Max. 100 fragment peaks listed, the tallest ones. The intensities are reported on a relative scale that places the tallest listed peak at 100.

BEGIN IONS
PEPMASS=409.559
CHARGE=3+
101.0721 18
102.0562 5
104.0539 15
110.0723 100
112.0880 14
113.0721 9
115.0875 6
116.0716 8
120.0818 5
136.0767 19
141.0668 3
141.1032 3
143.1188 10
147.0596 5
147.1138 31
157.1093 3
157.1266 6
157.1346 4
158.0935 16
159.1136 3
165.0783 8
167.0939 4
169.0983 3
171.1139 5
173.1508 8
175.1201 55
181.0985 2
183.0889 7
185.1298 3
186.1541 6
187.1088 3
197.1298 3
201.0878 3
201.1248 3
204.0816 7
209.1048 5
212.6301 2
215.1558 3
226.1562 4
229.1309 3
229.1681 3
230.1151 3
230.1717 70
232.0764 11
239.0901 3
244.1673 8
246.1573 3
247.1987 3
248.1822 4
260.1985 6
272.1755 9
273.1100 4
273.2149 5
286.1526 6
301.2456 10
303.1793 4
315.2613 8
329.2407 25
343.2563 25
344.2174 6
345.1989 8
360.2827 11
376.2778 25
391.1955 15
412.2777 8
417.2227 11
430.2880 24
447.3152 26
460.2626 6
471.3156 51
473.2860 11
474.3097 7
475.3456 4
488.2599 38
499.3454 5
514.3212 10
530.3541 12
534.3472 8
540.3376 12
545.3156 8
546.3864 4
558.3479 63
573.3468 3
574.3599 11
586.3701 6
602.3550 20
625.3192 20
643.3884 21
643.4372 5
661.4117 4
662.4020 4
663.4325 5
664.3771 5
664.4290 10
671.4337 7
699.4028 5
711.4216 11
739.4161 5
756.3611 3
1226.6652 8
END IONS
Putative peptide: (+229.16)-LQMHANQR
Estimated probability: 0.99
Modifications: a TMT 6/10/11-plex tag on the N-terminus
Chemical formula: C48[13C]4H88N17[15N]O14S
Calculated mass: 1225.6553 Da
Intensity explained: 44%
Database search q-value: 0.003
Protein match: Elongation factor G (fusA, Q0K611)
Position in protein: 364-371
Protein's organism: Cupriavidus necator
Precursor neutral mass: 1225.655 Da
Annotated peaks: 110.0723 is immonium H, 230.1717 is whole tag, 175.1201 is y_1, 471.3156 is b_2, 488.2599 is y_4, 343.2563 is b_1, 602.3550 is b_3, 625.3192 is y_5, 101.0721 is immonium Q, 158.0935 is y_1-NH3, 104.0539 is immonium M, 112.0880 is immonium R-NH3, 574.3599 is a_3, 417.2227 is y_3, 711.4216 is a_4, 1226.6652 is parent, 315.2613 is a_1, 286.1526 is y_2-NH3, 739.4161 is b_4, 303.1793 is y_2, 756.3611 is y_6, 157.1093 is y_1-H2O

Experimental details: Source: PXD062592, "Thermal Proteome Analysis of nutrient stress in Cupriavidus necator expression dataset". Source organism: Cupriavidus necator H16. Enzyme used for proteolysis: trypsin. Acquisition instrument: Q Exactive. Processing: isotope clusters collapsed and converted to charge 1; other peaks left as measured.